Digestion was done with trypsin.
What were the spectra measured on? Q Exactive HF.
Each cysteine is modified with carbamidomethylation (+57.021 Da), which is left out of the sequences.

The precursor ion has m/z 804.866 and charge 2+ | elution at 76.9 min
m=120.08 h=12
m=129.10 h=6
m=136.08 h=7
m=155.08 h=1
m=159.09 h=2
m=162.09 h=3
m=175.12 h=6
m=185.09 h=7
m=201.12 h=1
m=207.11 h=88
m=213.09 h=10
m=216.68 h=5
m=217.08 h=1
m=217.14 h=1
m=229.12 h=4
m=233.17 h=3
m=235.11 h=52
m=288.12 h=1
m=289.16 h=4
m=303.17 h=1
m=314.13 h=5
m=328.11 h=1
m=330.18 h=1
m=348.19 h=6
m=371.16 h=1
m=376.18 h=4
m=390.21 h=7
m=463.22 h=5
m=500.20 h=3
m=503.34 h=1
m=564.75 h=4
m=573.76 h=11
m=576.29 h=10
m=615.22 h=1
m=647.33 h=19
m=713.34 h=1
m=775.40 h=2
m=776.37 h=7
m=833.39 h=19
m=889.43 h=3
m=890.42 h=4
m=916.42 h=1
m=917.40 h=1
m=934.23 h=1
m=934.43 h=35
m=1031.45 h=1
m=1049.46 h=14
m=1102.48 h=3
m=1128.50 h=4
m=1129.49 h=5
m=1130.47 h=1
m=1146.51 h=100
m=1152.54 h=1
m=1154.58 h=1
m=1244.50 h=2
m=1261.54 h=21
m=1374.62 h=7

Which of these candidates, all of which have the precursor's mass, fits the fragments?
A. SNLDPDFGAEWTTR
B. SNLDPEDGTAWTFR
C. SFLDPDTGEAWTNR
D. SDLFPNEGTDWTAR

Option C, SFLDPDTGEAWTNR.

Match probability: 99%
Peak annotations: y10 at 1146.51, a2 at 207.11, b2 at 235.11, y8 at 934.43, y11 at 1261.54, y7 at 833.39, y5 at 647.33, y9 at 1049.46, immonium F at 120.08, y10(2+) at 573.76, y4 at 576.29, int(DP) at 213.09, y3 at 390.21, y12 at 1374.62, y6 at 776.37, int(DP-CO) at 185.09, y1 at 175.12, b3 at 348.19, int(PDT) at 314.13, y10-NH3 at 1129.49, b4 at 463.22, y2 at 289.16, int(FLD) at 376.18, y10-H2O(2+) at 564.75, y10-H2O at 1128.50, int(LD) at 229.12, int(PDTGE) at 500.20, immonium W at 159.09, y11-NH3 at 1244.50, int(DPD) at 328.11, y8-H2O at 916.42, int(DT) at 217.08, int(PDTG) at 371.16, y9-H2O at 1031.45, b3-H2O at 330.18, int(LD-CO) at 201.12, int(TGE) at 288.12